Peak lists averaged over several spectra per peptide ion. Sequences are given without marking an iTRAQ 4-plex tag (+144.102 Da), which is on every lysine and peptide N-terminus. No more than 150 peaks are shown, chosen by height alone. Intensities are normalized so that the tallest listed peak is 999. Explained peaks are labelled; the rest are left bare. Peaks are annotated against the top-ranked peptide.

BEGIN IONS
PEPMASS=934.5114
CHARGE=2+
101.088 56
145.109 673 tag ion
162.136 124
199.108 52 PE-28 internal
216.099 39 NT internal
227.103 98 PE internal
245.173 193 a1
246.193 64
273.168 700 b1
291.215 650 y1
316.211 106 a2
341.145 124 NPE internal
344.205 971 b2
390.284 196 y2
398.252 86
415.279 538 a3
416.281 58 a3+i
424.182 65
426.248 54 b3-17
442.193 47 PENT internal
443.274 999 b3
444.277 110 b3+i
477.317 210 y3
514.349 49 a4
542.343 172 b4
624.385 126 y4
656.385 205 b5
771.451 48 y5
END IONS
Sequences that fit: {"QAVVNPENTFFSVK": "99%"}
PTMs: only the fixed ones | Formula: C80[13C]6H134N20[15N]2O24 | Monoisotopic mass: 1867.0083 Da | Intensity explained: 94% | Order not shown by the fragments: P6-T9

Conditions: The sample was prepared from Arabidopsis thaliana. Fragmentation = HCD.